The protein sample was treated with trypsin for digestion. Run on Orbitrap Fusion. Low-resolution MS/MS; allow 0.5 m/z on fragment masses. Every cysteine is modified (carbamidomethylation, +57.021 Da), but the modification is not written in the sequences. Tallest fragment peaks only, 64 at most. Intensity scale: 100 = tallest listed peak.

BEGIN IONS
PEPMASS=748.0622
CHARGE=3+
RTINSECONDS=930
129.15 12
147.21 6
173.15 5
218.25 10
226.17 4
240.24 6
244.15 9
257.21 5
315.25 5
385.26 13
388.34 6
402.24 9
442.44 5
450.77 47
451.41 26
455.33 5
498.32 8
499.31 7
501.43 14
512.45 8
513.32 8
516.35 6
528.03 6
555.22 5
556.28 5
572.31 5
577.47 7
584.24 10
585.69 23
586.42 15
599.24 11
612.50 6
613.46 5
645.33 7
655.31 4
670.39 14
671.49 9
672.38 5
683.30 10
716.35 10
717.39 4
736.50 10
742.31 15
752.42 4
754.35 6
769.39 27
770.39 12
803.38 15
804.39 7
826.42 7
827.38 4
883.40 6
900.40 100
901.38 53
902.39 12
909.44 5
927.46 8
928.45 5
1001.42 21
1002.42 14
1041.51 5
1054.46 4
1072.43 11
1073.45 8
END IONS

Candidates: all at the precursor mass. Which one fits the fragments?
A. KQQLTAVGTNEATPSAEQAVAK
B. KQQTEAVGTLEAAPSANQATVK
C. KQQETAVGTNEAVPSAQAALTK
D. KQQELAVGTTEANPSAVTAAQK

Final answer: A, KQQLTAVGTNEATPSAEQAVAK. Ion types: b and y; matched: 25 for A, 4 for B, 5 for C and 6 for D.

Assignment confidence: almost certain, 99%
Fragment assignments: 129.15 [b2^2 or y1-H2O], 147.21 [y1], 218.25 [y2], 257.21 [b2], 385.26 [b3 or b7^2], 388.34 [y4], 402.24 [y8^2], 450.77 [y9^2], 498.32 [b4], 501.43 [y10^2], 516.35 [y5], 585.69 [b11^2], 599.24 [b5], 645.33 [y6], 670.39 [b6], 716.35 [y7], 717.39 [y7+i], 742.31 [p-H2O^3], 752.42 [b7-NH3], 769.39 [b7], 770.39 [b7+i], 803.38 [y8], 804.39 [y8+i], 826.42 [b8], 827.38 [b8+i], 883.40 [y9-NH3], 900.40 [y9], 901.38 [y9+i], 909.44 [b9-H2O], 927.46 [b9], 928.45 [b9+i], 1001.42 [y10], 1002.42 [y10+i], 1041.51 [b10], 1054.46 [y11-H2O], 1072.43 [y11], 1073.45 [y11+i]